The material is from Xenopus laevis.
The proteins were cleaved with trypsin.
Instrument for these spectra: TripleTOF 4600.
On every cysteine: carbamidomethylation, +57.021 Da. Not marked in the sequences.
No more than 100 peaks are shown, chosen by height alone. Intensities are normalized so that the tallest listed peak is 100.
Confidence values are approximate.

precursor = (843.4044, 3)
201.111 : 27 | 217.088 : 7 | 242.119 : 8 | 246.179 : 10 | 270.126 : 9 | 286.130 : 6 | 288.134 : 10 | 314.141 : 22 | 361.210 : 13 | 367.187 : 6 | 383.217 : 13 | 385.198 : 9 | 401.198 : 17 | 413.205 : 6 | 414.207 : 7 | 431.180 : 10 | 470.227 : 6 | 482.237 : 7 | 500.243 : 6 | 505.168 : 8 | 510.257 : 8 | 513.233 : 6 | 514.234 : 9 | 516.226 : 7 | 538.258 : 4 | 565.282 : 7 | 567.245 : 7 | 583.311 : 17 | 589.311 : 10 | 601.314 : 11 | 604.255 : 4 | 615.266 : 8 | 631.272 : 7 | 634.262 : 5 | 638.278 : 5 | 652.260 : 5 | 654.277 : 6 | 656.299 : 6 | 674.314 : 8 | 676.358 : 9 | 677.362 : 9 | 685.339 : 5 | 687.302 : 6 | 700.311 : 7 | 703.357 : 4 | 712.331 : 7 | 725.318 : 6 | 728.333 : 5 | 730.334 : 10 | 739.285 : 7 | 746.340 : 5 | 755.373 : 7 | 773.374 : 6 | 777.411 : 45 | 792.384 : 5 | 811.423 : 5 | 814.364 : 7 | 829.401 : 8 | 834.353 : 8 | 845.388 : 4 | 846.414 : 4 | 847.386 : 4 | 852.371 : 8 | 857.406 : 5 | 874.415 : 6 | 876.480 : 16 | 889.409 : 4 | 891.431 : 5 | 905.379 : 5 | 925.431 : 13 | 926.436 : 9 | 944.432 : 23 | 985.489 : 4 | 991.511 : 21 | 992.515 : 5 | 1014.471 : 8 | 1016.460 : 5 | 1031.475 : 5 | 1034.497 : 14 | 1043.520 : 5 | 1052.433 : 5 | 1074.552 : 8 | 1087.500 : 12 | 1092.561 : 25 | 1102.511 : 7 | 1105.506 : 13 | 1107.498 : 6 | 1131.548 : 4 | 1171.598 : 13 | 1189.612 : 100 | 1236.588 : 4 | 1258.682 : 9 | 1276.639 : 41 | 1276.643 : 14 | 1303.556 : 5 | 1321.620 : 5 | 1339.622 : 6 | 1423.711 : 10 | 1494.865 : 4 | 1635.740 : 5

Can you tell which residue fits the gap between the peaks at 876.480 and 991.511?
The match is aspartate (D): gap 115.031, residue mass 115.027.

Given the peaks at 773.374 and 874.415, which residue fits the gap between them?
Observed 101.041, residue mass 101.048, matched to threonine (T).

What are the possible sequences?
TVAESLGDTCAFSPTDVTSEVDVK 99%

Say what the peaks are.
ion	m/z
y2+	246.179
y3+	361.210
b4+	401.198
internal-PTDV	413.205
internal-SEVD	431.180
b5-H2O+	470.227
y10-NH3++	538.258
b6-H2O+	583.311
y5+	589.311
b6+	601.314
y6+	676.358
y13-H2O++	703.357
b8-H2O+	755.373
b8+	773.374
y7+	777.411
b9+	874.415
y8+	876.480
y9+	991.511
y9+ iso1	992.515
b10-H2O+	1016.460
y10-H2O+	1074.552
b11-H2O+	1087.500
y10+	1092.561
b11+	1105.506
y11-H2O+	1171.598
y11+	1189.612
y12+	1276.639
b13+	1339.622
y13+	1423.711

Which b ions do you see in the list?
b4, b6, b8, b9, b11 and b13.